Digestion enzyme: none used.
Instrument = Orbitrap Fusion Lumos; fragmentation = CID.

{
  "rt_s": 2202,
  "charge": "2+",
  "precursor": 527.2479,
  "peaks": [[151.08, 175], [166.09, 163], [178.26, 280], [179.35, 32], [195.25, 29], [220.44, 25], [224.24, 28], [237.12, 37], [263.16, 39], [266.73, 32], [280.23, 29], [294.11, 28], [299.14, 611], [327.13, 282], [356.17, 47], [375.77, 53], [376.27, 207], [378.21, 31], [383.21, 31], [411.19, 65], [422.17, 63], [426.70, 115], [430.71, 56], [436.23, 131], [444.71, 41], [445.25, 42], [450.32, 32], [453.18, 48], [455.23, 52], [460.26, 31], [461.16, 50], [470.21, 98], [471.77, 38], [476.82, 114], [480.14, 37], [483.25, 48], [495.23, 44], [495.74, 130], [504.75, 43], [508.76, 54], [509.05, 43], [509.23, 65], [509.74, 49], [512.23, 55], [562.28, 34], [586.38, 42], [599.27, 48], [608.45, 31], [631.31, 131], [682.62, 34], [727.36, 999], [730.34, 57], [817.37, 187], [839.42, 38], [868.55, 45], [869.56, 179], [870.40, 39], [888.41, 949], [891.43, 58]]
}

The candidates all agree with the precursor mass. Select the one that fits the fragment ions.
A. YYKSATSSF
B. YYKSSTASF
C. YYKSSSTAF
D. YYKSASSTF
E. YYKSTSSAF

E; YYKSTSSAF.

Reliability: very high, 99%
Annotation: 166.09: y1; 237.12: y2; 299.14: a2; 327.13: b2; 411.19: y4; 444.71: b8^2; 455.23: b3; 512.23: y5; 599.27: y6; 727.36: y7; 730.34: b6; 817.37: b7; 870.40: b8-18; 888.41: b8